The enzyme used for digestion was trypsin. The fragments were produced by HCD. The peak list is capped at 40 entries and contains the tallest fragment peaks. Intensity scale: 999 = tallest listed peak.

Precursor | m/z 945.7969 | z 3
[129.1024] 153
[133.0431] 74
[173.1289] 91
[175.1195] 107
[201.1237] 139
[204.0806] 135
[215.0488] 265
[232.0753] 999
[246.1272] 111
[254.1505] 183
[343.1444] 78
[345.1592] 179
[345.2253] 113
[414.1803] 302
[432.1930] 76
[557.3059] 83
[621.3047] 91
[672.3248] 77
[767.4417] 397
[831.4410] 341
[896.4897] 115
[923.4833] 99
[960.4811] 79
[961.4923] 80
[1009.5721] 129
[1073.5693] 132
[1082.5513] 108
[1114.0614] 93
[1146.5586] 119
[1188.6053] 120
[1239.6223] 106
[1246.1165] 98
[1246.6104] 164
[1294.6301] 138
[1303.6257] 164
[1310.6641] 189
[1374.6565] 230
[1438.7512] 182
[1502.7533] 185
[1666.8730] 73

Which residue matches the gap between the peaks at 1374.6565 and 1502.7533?
The match is lysine (K): gap 128.0968, residue mass 128.0950.

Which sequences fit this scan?
1. AC[Carbamidomethyl]ISIGNQNFEVKADDLEPIM[Oxidation]ELGR [99%]

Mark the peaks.
175.1195 y1 +R
345.2253 y3 +LG
621.3047 y5 +M[Oxidation]E
831.4410 y7 +PI
960.4811 y8 +E
1073.5693 y9 +L
1188.6053 y10 +D
1303.6257 y11 +D
1374.6565 y12 +A
1502.7533 y13 +K
1246.1165 y22++
232.0753 b2 +AC[Carbamidomethyl]
345.1592 b3 +I
432.1930 b4 +S
557.3059 y5-CH4SO
767.4417 y7-CH4SO
896.4897 y8-CH4SO
1009.5721 y9-CH4SO
1239.6223 y11-CH4SO
1310.6641 y12-CH4SO
1438.7512 y13-CH4SO
1666.8730 y15-CH4SO
414.1803 b4-H2O
204.0806 a2
173.1289 int IS-CO
201.1237 int IS
133.0431 immonium C(cam)
961.4923 y8 13C
1246.6104 y22++ 13C